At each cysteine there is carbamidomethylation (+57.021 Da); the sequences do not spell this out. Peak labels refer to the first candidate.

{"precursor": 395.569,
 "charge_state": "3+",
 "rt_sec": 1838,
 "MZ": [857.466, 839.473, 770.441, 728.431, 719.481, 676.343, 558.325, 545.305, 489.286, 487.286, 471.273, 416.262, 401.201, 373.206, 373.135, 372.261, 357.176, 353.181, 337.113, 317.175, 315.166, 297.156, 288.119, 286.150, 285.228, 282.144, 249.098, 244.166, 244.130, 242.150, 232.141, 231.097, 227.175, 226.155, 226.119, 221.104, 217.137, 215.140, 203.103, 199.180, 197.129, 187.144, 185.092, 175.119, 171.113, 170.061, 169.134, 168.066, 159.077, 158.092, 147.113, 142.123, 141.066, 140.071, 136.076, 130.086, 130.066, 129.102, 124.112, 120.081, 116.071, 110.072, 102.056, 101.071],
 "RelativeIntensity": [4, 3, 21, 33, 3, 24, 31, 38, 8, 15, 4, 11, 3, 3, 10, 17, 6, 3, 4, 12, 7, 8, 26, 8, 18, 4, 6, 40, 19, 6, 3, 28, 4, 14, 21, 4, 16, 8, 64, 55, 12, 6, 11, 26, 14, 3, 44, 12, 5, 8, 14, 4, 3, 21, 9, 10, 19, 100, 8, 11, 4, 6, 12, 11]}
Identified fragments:
147.113  y1 +K
244.166  y2 +P
372.261  y3 +K
487.286  y4 +D
558.325  y5 +A
728.431  y7 +GL
857.466  y8 +E
227.175  b2 +LI
471.273  b9++
129.102  y1-H2O
130.086  y1-NH3
226.155  y2-H2O
199.180  a2
242.150  int GLA
288.119  int TEG
315.166  int ADK
357.176  int GLAD
401.201  int ITEG
102.056  immonium E
Assignment: LITEGLADKPK
Conf.: very strong
Mods: none
Backbone bonds with an ion: 8 of 10
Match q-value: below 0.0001
Observed mass: 1183.685 Da
Order not shown by the fragments: G5-L6

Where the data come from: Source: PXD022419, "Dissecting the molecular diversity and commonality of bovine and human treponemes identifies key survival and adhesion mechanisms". Conditions of this sample: material: cell pellet. Enzyme used for proteolysis: trypsin. Instrument for these spectra: Q Exactive.